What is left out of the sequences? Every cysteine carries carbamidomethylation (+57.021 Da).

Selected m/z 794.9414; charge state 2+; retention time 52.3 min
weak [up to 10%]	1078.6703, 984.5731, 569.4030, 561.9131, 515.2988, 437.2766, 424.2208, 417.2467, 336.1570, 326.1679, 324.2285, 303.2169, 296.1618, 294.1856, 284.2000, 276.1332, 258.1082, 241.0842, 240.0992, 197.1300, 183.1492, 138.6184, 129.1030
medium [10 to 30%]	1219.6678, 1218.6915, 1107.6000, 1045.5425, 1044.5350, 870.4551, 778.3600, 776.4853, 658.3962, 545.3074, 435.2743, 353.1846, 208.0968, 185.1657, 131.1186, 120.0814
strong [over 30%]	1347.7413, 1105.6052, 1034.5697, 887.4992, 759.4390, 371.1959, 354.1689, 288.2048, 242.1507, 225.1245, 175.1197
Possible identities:
1) LQELAFQTIQEIR	99%
Elemental formula: C71H117N19O22; Explained intensity: 68%; Cleavages seen: 11 of 12; Protein: DNA replication ATP-dependent helicase/nuclease DNA2 (DNA2, P51530); Observed mass: 1587.868 Da; Residues the ladder does not order: L1-Q2
Peak annotations:
imm(F) 120.08
y1+ 175.12
b2-NH3+ 225.12
int(QE-H2O) 240.10
b2+ 242.15
int(QE) 258.11
int(FQ) 276.13
y2+ 288.20
b3-H2O+ 353.18
b3-NH3+ 354.17
b3+ 371.20
y3+ 417.25
y4+ 545.31
y5+ 658.40
y6+ 759.44
y7+ 887.50
y8+ 1034.57
y9+ 1105.61
y10+ 1218.69
y11+ 1347.74

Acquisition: Organism of origin: Homo sapiens. Enzyme used for proteolysis: trypsin. The fragments were produced by HCD.